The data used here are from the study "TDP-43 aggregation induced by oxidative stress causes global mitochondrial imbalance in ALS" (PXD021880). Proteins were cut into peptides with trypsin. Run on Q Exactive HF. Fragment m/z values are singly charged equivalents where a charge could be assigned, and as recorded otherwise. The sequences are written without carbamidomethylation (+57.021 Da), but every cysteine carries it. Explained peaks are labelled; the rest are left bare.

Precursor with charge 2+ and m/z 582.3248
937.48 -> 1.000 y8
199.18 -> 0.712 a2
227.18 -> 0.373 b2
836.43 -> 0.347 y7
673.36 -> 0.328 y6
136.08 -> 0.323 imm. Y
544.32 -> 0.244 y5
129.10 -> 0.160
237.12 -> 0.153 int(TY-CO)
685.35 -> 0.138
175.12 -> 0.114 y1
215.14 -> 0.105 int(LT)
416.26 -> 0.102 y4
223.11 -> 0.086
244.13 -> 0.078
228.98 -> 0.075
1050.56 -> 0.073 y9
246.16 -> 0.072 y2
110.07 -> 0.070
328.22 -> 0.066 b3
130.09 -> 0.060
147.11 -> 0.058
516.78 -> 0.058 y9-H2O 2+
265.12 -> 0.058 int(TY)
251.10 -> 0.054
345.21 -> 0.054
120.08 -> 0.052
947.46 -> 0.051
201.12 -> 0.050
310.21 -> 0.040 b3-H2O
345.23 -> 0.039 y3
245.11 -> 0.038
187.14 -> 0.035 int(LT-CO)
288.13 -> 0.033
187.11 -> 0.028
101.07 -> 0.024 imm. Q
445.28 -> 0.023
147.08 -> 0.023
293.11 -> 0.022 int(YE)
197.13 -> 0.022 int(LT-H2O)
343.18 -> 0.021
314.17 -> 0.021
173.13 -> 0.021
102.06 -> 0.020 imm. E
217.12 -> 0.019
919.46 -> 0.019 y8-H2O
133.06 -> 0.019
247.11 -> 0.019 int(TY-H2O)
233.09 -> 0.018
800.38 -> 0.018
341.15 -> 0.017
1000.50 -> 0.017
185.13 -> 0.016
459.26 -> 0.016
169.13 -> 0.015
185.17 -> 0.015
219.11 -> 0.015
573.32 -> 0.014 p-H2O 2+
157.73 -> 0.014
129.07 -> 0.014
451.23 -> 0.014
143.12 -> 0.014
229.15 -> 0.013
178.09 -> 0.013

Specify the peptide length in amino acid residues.
10 residues long.

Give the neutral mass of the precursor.
The calculation (m/z − 1.00728) × 2 returns 1162.635 Da.

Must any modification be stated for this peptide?
The answer is no.

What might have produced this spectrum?
ILTYEQAVAR (confidence 99%)

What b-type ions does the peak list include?
b2 and b3.

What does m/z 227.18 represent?
m/z: 227.18 | Ion: b2 | Description: the first 2 residues (IL), charge 1+

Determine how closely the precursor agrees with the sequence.
The calculated m/z comes out at 582.3246, for an error of +0.4 ppm.

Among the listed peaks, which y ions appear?
y1, y2, y3, y4, y5, y6, y7, y8 and y9.